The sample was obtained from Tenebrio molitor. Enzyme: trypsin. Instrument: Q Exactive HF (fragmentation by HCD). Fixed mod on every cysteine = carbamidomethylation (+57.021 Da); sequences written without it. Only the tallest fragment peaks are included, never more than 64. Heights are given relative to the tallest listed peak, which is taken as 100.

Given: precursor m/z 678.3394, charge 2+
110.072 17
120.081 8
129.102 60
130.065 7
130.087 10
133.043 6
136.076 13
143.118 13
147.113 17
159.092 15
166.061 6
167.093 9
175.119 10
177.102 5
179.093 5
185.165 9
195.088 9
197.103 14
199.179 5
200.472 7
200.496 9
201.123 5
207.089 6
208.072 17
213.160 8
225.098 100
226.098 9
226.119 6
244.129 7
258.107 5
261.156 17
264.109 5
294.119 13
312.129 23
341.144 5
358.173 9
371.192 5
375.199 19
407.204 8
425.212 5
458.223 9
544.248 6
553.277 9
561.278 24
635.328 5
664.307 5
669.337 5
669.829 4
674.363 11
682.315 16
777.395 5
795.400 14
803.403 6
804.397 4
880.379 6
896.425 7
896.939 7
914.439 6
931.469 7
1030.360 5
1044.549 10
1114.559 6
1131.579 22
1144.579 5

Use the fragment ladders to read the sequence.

The precursor at m/z 678.3394 with charge 2+ has a neutral mass of 1354.664 Da.

The y series goes from the C-terminus, and its starting value is water plus a proton (19.018):
y1 147.113: +128.095 = K
y2 261.156: +114.043 = N
y3 375.199: +114.043 = N
y4 561.278: +186.079 = W
y5 674.363: +113.085 = L/I
y6 803.403: +129.040 = E
y7 931.469: +128.066 = Q
y8 1044.549: +113.080 = L/I
y9 1131.579: +87.030 = S
Difference between MH+ and the last y ion: 224.09 = perhaps H + S (order unknown)

b-ion series, N-terminus onward, starting at 1.007 (a proton):
b2 225.098: +224.091 = perhaps H + S (order unknown)
b3 312.129: +87.031 = S
b4 425.212: +113.083 = L/I
b5 553.277: +128.065 = Q
b6 682.315: +129.038 = E
b7 795.400: +113.085 = L/I

Combined: <gap 224.091>SLQELWNNK. These steps give only the mass of each gap. I and L are not distinguished.

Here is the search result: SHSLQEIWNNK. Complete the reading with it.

SH weighs 224.091, for the gap of 224.091.
The peptide's calculated mass is 1354.663 Da.

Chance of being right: 99%
Marked peaks: 225.098 b2; 129.102 y1-H2O; 561.278 y4; 312.129 b3; 1131.579 y9; 375.199 y3; 110.072 imm. H; 147.113 y1; 261.156 y2; 682.315 b6; 159.092 imm. W; 197.103 a2; 795.400 b7; 294.119 b3-H2O; 674.363 y5; 130.087 y1-NH3; 1044.549 y8; 358.173 y3-NH3; 458.223 internal SLQE; 553.277 b5; 407.204 b4-H2O; 244.129 y2-NH3; 931.469 y7; 207.089 b2-H2O; 544.248 y4-NH3; 914.439 y7-NH3; 1114.559 y9-NH3; 803.403 y6; 371.192 internal LQE; 201.123 internal SL; 669.337 parent-H2O²⁺; 777.395 b7-H2O; 258.107 internal QE; 425.212 b4; 664.307 b6-H2O; 669.829 parent-NH3²⁺